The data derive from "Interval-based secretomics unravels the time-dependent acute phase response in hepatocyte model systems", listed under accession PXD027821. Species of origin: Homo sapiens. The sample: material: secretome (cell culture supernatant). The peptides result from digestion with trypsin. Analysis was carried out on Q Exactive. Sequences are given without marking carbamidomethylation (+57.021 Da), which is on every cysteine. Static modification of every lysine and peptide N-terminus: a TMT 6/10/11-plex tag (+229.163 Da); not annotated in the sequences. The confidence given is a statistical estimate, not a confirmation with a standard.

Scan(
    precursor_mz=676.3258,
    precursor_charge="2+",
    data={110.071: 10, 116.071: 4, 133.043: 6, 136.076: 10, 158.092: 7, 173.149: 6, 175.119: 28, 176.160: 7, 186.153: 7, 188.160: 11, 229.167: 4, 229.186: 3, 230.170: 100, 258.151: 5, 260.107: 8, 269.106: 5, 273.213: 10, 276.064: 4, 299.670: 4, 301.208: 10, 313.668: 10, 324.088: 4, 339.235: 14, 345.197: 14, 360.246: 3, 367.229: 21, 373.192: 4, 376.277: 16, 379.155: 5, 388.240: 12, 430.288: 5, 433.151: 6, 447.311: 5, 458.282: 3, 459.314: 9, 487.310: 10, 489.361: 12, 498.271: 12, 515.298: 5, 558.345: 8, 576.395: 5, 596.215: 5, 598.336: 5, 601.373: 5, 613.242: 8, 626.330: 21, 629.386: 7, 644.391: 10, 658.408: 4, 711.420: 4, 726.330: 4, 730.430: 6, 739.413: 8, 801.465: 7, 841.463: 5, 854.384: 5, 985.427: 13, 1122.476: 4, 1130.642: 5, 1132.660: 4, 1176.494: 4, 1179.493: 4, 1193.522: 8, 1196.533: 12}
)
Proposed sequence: HMQLYCDR 99%
Mods: only the fixed ones; Chemical formula: C54[13C]4H91N16[15N]O16S2; Monoisotopic mass: 1350.6376 Da; Precursor mass error: -0.4 ppm; Cleavages seen: 5 of 7; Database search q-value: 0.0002; Taxon: Homo sapiens; Measured neutral mass: 1350.637 Da; Order taken from the database: Y5-D7
Interpreted peaks: 110.071 = imm H, 133.043 = imm C(cam), 136.076 = imm Y, 158.092 = y1-17, 175.119 = y1, 230.170 = cleaved tag, 339.235 = a1, 367.229 = b1, 373.192 = internal MQL, 433.151 = y3-17, 498.271 = b2, 596.215 = y4-17, 598.336 = a3, 613.242 = y4, 626.330 = b3, 711.420 = a4, 726.330 = y5, 739.413 = b4, 854.384 = y6, 985.427 = y7